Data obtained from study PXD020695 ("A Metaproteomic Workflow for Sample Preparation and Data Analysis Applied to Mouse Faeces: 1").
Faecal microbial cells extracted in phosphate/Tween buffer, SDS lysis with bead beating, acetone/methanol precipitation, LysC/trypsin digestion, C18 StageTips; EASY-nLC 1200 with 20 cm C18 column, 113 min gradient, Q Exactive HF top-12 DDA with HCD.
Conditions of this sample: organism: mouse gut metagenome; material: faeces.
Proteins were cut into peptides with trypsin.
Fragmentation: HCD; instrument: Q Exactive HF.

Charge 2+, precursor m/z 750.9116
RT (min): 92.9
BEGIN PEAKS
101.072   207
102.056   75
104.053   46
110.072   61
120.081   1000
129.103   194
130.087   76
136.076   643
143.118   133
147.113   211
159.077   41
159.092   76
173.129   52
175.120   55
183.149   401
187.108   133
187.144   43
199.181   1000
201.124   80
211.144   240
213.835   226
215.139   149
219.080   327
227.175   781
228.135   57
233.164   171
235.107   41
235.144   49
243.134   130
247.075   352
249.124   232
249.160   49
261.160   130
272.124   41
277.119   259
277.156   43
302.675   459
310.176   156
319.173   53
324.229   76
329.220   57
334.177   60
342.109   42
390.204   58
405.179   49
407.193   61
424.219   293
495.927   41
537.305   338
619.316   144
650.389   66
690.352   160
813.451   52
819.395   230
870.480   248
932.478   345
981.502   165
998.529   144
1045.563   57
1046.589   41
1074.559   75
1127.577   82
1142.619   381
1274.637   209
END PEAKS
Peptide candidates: {"ILFEQGYILNYK": "almost certain, 99%"}
Modifications: none
Molecular formula: C73H109N15O19
Monoisotopic mass: 1499.8024 Da
Precursor mass error: +4.1 ppm
Intensity explained: 60%
Precursor neutral mass: 1499.809 Da
Peaks accounted for: {"120.081": "imm(F)", "199.181": "a2", "227.175": "b2", "136.076": "imm(Y)", "537.305": "y4", "424.219": "y3", "277.119": "internal FE", "870.480": "y7", "249.124": "internal FE-CO", "147.113": "y1", "1274.637": "y10", "101.072": "imm(Q)", "129.103": "y1-H2O", "233.164": "internal LF-CO", "981.502": "y8-NH3", "310.176": "y2", "998.529": "y8", "261.160": "internal LF", "1127.577": "y9", "130.087": "y1-NH3", "102.056": "imm(E)", "650.389": "y5", "407.193": "y3-NH3", "334.177": "internal GYI", "390.204": "internal LFE", "228.135": "internal LN", "813.451": "y6", "249.160": "internal YI-CO", "405.179": "internal FEQ", "277.156": "internal YI"}